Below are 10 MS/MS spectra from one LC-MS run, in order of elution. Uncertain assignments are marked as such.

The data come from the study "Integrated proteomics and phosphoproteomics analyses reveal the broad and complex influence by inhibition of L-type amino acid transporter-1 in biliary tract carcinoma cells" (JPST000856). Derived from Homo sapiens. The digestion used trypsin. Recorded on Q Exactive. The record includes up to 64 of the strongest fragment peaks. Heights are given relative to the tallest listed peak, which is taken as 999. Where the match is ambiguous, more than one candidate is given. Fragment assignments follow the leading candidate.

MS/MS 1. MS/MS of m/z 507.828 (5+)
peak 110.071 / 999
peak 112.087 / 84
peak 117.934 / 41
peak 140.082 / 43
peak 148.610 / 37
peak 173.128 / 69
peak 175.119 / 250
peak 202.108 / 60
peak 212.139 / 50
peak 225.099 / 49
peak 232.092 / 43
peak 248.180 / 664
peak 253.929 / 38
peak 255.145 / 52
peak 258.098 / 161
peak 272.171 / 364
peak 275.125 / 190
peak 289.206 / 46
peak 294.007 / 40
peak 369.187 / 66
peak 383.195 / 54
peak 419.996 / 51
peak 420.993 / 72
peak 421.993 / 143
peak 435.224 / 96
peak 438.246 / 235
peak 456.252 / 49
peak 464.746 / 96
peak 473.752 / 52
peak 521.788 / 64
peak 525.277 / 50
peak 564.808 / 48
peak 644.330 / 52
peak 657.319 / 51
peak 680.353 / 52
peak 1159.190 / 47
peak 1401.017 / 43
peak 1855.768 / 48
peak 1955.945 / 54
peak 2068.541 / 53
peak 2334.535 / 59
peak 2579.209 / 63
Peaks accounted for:
immonium H: 110.07
y2: 272.17
y1: 175.12
y4-H3PO4: 438.25
immonium R-NH3: 112.09
b5^2: 383.20
y8-H3PO4^2: 473.75
y2-NH3: 255.15
y11-H3PO4^2: 657.32
y5-H3PO4: 525.28
internal HS: 225.10
internal SGS: 232.09
Suggested sequence: [TMT6plex]-HHSSSSQSGSS[Phospho]IQRHSPS[Phospho]PR
Certainty: 20%
Not ruled out: [TMT6plex]-HHSSSSQSGS[Phospho]SIQRHSPS[Phospho]PR (20%); [TMT6plex]-HHSSSS[Phospho]QSGSSIQRHSPS[Phospho]PR (15%); [TMT6plex]-HHSSSSQS[Phospho]GSSIQRHSPS[Phospho]PR (10%)
Too few site-determining ions to place the modification firmly.

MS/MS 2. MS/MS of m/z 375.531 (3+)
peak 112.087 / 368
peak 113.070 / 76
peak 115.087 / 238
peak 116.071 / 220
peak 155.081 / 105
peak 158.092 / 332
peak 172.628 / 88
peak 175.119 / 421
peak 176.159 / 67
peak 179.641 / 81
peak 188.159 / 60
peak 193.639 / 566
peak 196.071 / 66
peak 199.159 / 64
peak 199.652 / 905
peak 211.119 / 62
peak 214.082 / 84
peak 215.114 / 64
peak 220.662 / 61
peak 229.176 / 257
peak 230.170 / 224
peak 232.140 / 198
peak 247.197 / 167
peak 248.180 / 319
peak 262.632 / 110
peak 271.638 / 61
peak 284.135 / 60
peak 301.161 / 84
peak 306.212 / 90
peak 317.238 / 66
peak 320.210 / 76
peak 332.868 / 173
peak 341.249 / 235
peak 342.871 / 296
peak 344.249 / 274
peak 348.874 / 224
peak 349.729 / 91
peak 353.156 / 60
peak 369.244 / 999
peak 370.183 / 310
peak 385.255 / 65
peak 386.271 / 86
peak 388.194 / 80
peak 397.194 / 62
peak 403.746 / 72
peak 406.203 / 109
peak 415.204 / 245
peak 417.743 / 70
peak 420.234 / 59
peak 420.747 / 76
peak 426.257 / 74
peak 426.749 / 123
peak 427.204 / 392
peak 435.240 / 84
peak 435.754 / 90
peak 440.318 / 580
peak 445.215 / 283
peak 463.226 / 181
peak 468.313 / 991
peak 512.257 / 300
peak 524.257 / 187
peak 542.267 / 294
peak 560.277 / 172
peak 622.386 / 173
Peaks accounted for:
b2-NH3: 468.31
b1^2: 193.64
y1: 175.12
immonium R-NH3: 112.09
y1-NH3: 158.09
p-H3PO4^3: 342.87
y6-H3PO4: 542.27
y5-H3PO4: 445.22
whole tag: 230.17
y2: 232.14
b4-NH3: 622.39
b7-H3PO4^2: 426.75
b1: 386.27
y3-H3PO4: 301.16
y4-H3PO4: 388.19
b4^2: 320.21
y2-NH3: 215.11
y6-H3PO4^2: 271.64
Suggested sequence: [TMT6plex]-RVPGSS[Phospho]GR
Certainty: 85%
Not ruled out: [TMT6plex]-RVPGS[Phospho]SGR (15%)
Too few site-determining ions to place the modification firmly.
Modified residues: a TMT 6/10/11-plex tag on the N-terminus and phosphorylation on S6

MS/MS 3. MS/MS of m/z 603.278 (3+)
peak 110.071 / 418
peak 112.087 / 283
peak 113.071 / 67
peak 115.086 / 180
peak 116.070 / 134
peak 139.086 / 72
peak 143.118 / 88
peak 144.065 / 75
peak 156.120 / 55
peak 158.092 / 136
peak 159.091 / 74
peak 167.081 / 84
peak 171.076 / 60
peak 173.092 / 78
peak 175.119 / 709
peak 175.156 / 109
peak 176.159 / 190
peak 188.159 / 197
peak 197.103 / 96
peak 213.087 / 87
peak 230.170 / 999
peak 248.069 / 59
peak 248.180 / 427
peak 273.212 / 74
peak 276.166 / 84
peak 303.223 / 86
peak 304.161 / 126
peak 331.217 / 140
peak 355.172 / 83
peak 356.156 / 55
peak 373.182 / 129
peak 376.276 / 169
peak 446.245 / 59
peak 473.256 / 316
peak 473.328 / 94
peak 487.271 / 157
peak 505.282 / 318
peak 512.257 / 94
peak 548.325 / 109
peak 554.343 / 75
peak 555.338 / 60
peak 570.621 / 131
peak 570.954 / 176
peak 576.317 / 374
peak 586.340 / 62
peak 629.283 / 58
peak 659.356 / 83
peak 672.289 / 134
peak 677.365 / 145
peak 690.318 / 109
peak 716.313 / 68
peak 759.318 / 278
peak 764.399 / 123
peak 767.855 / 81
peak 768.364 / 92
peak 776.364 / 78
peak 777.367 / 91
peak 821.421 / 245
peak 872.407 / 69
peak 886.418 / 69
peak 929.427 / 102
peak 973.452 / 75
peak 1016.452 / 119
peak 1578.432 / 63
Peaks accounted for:
whole tag: 230.17
y1: 175.12
b4: 576.32
b3: 505.28
immonium R-NH3: 112.09
b7: 821.42
p-H3PO4^3 M+1: 570.95
b3-H2O: 487.27
b5: 677.37
b1: 331.22
y1-NH3: 158.09
p-H3PO4^3: 570.62
y3-H3PO4: 373.18
y2: 304.16
b6: 764.40
a4: 548.33
y13-H3PO4^2: 690.32
b13-H3PO4^2: 768.36
a1: 303.22
b5-H2O: 659.36
Suggested sequence: [TMT6plex]-TSSATSGLSC[Carbamidomethyl]RS[Phospho]ER
Certainty: 90%
Not ruled out: [TMT6plex]-TSSATSGLS[Phospho]C[Carbamidomethyl]RSER (5%)
Too few site-determining ions to place the modification firmly.
Modified residues: a TMT 6/10/11-plex tag on the N-terminus, carbamidomethylation on C10 and phosphorylation on S12

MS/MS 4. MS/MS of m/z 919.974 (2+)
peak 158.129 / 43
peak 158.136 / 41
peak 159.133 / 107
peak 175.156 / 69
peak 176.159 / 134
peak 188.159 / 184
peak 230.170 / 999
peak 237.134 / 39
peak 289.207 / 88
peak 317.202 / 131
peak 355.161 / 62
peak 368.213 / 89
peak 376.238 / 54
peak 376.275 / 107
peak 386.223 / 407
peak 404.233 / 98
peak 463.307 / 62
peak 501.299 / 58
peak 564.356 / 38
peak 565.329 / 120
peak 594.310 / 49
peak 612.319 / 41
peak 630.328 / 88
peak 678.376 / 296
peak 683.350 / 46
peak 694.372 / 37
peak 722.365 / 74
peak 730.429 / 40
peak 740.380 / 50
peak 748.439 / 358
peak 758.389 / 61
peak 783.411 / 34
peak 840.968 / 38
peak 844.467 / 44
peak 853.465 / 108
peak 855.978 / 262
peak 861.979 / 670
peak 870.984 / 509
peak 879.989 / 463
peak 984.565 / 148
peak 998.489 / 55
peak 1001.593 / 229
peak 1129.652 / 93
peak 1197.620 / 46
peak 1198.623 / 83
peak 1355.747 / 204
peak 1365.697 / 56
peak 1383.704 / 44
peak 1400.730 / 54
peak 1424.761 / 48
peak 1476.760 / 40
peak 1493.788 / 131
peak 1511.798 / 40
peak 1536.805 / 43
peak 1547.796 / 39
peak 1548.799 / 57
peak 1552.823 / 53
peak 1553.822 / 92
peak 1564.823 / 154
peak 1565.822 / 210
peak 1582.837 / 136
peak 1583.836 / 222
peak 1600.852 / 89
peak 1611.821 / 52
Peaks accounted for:
whole tag: 230.17
p-H3PO4^2: 870.98
b2-H3PO4: 386.22
y5: 748.44
y10^2: 678.38
y7: 1001.59
y10: 1355.75
y7-NH3: 984.57
b1: 317.20
y8^2: 565.33
y1: 376.28
y8: 1129.65
a1: 289.21
y2: 463.31
internal PEQ: 355.16
y7^2: 501.30
b11-H3PO4: 1365.70
b5-H3PO4: 740.38
y11-H3PO4: 1424.76
b11-H3PO4^2: 683.35
b4-H3PO4: 612.32
y5-H2O: 730.43
y3: 564.36
Suggested sequence: [TMT6plex]-SS[Phospho]PEQPRPSTSK[TMT6plex]
Certainty: 99%
Not ruled out: none found
Modified residues: a TMT 6/10/11-plex tag on the N-terminus, phosphorylation on S2 and a TMT 6/10/11-plex tag on K12

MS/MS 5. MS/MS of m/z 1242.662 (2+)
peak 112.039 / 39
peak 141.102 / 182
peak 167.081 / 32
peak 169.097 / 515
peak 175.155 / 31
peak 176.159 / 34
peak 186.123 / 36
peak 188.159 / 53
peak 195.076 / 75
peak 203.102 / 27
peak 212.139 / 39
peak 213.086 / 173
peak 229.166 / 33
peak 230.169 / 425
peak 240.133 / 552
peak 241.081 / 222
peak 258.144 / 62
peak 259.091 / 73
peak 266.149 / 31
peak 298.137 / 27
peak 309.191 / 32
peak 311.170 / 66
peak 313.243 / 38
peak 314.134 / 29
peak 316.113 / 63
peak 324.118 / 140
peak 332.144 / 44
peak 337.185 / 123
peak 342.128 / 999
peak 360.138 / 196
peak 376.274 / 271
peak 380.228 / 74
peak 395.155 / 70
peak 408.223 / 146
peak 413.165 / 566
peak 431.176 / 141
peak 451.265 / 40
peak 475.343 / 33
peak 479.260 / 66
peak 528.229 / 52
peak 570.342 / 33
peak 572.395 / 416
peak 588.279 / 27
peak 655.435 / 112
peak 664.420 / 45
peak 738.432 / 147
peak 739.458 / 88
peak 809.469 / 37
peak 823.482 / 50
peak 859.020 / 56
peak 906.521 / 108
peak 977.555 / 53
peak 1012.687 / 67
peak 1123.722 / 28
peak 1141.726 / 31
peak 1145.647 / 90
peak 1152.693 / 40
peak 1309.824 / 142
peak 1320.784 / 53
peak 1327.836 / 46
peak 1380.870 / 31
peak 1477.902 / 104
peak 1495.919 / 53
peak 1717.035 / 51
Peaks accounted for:
b3-H2O: 342.13
b4-H2O: 413.17
internal APA: 240.13
internal AP: 169.10
whole tag: 230.17
y3: 572.40
y1: 376.27
b2-H2O: 241.08
b3: 360.14
internal AP-CO: 141.10
internal PAAPA: 408.22
y8-H3PO4: 1309.82
b4: 431.18
internal PAAP: 337.19
y4-H3PO4: 655.44
y10-H3PO4: 1477.90
y10-H3PO4^2: 739.46
b2: 259.09
y5-H3PO4: 1012.69
internal PAAPAA: 479.26
internal APAA: 311.17
y13-H3PO4^2: 859.02
b5: 528.23
y13-H3PO4: 1717.04
internal PAPAEK[TMT6plex]: 823.48
a3: 332.14
y2: 475.34
internal PAP: 266.15
y6-H3PO4: 1141.73
internal PAE: 298.14
Suggested sequence: [Acetyl]-SETAPAAPAAPAPAEK[TMT6plex]T[Phospho]PVK[TMT6plex]
Certainty: 99%
Not ruled out: none found
Modified residues: acetylation on the N-terminus, a TMT 6/10/11-plex tag on K16, phosphorylation on T17 and a TMT 6/10/11-plex tag on K20

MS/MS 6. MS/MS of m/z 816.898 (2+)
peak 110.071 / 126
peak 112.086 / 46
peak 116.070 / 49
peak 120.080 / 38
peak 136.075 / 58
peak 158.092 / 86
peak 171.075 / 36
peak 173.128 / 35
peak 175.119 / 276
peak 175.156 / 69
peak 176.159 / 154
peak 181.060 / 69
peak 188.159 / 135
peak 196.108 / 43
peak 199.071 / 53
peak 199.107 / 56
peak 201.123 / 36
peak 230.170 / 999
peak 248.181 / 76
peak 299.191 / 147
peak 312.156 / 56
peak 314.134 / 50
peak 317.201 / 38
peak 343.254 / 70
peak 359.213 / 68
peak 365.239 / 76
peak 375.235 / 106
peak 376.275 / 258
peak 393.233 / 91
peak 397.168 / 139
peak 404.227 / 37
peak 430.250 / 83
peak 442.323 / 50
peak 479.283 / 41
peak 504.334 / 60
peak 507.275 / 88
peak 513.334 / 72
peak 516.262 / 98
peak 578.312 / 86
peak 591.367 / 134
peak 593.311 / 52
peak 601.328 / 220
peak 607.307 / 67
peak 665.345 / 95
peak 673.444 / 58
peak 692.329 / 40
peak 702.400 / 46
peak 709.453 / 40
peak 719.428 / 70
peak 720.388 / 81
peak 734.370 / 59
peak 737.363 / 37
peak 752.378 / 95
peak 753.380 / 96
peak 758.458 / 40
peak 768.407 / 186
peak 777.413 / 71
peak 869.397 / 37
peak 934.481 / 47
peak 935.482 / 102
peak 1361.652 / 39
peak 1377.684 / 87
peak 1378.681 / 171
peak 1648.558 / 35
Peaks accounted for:
whole tag: 230.17
y1: 175.12
y5: 601.33
y3: 375.24
b5: 752.38
b4: 665.35
b1: 393.23
b2: 507.28
b3: 578.31
y1-NH3: 158.09
a1: 365.24
b5-H2O: 734.37
immonium Y: 136.08
internal PES: 314.13
b7-H3PO4: 934.48
immonium R-NH3: 112.09
a2: 479.28
Suggested sequence: [TMT6plex]-YNASSVT[Phospho]PESLR
Certainty: 95%
Not ruled out: none found
Modified residues: a TMT 6/10/11-plex tag on the N-terminus and phosphorylation on T7

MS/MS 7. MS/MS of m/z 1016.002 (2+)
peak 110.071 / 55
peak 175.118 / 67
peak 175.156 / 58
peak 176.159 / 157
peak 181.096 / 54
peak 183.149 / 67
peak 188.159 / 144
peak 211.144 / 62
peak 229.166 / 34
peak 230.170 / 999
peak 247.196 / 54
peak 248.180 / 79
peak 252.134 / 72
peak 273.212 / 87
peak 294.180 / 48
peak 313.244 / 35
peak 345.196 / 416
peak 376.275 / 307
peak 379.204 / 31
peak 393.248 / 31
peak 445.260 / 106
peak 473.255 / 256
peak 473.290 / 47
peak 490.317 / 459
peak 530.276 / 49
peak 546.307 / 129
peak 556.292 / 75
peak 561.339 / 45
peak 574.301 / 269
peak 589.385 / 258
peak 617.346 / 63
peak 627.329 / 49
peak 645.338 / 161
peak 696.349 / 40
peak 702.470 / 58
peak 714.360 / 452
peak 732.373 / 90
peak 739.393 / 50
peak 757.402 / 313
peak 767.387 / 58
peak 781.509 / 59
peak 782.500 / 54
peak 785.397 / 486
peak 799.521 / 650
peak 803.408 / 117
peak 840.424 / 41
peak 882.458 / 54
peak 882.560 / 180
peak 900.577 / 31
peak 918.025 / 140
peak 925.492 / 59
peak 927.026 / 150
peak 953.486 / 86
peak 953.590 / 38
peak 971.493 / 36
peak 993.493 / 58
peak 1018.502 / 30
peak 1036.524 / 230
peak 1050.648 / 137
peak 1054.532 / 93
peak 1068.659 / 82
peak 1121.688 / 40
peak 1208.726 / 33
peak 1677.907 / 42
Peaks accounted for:
whole tag: 230.17
y5: 799.52
b6-H3PO4: 785.40
y2: 490.32
b5-H3PO4: 714.36
b1: 345.20
y1: 376.28
b3: 574.30
y3: 589.39
b2: 473.26
y6-H3PO4: 882.56
b4: 645.34
y8-H3PO4: 1050.65
a3: 546.31
a2: 445.26
b8-H3PO4: 953.49
b3-H2O: 556.29
internal PL-CO: 183.15
a4: 617.35
internal PL: 211.14
y4: 702.47
b7-H3PO4: 882.46
y5-NH3: 782.50
b4-H2O: 627.33
y2-NH3: 473.29
y9-H3PO4: 1121.69
y7-H3PO4: 953.59
Suggested sequence: [TMT6plex]-DQTAS[Phospho]APAT[Phospho]PLVNK[TMT6plex]
Certainty: 99%
Not ruled out: none found
Modified residues: a TMT 6/10/11-plex tag on the N-terminus, phosphorylation on S5, phosphorylation on T9 and a TMT 6/10/11-plex tag on K14

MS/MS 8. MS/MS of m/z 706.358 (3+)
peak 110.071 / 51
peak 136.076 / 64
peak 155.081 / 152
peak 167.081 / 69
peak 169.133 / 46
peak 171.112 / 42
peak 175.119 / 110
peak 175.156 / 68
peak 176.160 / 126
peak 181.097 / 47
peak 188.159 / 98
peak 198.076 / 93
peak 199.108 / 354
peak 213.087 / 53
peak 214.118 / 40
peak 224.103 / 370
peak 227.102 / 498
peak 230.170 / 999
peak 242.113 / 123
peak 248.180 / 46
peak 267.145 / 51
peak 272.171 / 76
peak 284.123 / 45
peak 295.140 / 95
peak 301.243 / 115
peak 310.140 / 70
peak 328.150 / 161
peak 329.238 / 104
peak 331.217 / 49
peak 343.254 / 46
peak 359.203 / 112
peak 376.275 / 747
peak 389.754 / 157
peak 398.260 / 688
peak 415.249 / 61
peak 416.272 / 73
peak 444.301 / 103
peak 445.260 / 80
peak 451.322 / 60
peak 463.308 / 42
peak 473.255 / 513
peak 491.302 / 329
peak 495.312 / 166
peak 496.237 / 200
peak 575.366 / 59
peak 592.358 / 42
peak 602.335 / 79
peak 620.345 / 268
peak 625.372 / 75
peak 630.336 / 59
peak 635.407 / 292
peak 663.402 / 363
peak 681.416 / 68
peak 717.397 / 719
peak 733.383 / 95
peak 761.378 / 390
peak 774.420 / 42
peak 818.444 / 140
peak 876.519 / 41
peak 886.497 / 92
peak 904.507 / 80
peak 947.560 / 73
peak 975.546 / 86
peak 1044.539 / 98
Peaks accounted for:
whole tag: 230.17
y1: 376.28
y4: 717.40
b2-H3PO4: 398.26
internal PE: 227.10
b5: 761.38
internal PGS-H2O: 224.10
b5-H3PO4: 663.40
internal TP: 199.11
y2: 491.30
y3: 620.35
b2: 496.24
b3-H3PO4: 495.31
internal PET: 328.15
internal PG: 155.08
y5: 818.44
internal PGS: 242.11
a1: 301.24
y4^2: 359.20
b1: 329.24
y7: 1044.54
a5: 733.38
b9-H3PO4: 975.55
b8-H3PO4: 904.51
y3-H2O: 602.34
internal PET-H2O: 310.14
internal TP-H2O: 181.10
internal TP-CO: 171.11
Suggested sequence: [TMT6plex]-VS[Phospho]PPAPGSAPETPEDK[TMT6plex]
Certainty: 99%
Not ruled out: none found
Modified residues: a TMT 6/10/11-plex tag on the N-terminus, phosphorylation on S2 and a TMT 6/10/11-plex tag on K16

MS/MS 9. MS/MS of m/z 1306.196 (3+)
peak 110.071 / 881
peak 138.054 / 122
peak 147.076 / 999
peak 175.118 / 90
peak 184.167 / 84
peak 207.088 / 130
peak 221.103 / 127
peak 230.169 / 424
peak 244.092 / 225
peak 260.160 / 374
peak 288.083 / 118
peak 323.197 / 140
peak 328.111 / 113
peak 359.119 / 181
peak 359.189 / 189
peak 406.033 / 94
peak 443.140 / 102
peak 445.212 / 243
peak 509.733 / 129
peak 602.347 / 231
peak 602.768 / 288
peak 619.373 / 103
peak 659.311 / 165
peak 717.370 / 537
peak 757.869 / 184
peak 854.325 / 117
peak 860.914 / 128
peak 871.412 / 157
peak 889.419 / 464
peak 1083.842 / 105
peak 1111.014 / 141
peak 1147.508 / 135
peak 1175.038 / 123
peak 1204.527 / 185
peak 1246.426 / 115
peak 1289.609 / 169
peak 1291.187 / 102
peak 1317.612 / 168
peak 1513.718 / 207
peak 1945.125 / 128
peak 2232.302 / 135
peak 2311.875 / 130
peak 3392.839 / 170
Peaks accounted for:
y1: 147.08
immonium H: 110.07
b4: 717.37
b6: 889.42
whole tag: 230.17
y2: 260.16
b9^2: 602.77
b6^2: 445.21
b3: 602.35
internal QD: 244.09
b12-H3PO4: 1513.72
b4^2: 359.19
b9: 1204.53
internal ADDG: 359.12
a10: 1289.61
b10: 1317.61
b10^2: 659.31
b6-H2O: 871.41
b8: 1147.51
b7^2: 509.73
internal DDG: 288.08
Suggested sequence: [TMT6plex]-TRDDGDEEGLLT[Phospho]HSEEELEHS[Phospho]QDTDADDGALQ
Certainty: 25%
Not ruled out: [TMT6plex]-TRDDGDEEGLLT[Phospho]HSEEELEHSQDT[Phospho]DADDGALQ (20%); [TMT6plex]-TRDDGDEEGLLT[Phospho]HS[Phospho]EEELEHSQDTDADDGALQ (15%); [TMT6plex]-TRDDGDEEGLLTHS[Phospho]EEELEHS[Phospho]QDTDADDGALQ (10%)
Too few site-determining ions to place the modification firmly.

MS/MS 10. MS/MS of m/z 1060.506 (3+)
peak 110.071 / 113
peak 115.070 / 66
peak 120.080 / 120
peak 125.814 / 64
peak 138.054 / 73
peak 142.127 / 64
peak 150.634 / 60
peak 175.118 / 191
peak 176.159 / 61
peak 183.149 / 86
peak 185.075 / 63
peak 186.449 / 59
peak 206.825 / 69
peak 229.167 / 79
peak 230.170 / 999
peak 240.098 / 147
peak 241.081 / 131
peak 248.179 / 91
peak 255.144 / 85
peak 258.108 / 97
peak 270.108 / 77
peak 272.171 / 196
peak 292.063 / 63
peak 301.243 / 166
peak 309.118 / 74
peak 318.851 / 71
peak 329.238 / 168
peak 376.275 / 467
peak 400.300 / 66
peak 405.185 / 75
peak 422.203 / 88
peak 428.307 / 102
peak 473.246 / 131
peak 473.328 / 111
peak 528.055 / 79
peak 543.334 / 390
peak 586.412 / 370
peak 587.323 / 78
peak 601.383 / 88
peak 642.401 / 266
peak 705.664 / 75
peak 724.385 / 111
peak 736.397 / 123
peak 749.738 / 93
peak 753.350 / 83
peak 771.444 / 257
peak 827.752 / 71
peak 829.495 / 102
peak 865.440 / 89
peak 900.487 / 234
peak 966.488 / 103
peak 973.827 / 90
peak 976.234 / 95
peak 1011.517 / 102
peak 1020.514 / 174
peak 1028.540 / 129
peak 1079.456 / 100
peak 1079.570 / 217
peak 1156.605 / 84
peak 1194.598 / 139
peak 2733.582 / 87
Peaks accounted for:
whole tag: 230.17
b3: 543.33
b4: 642.40
b5: 771.44
b6: 900.49
y9: 1079.57
y2: 272.17
y1: 175.12
b1: 329.24
a1: 301.24
y10: 1194.60
b7: 1028.54
y6: 736.40
immonium H: 110.07
y8: 966.49
b2: 428.31
b7-NH3: 1011.52
y7: 865.44
y2-NH3: 255.14
b8: 1156.61
Suggested sequence: [TMT6plex]-VVDVEEQQLEES[Phospho]GPHDLTETSYLPR
Certainty: 99%
Not ruled out: none found
Modified residues: a TMT 6/10/11-plex tag on the N-terminus and phosphorylation on S12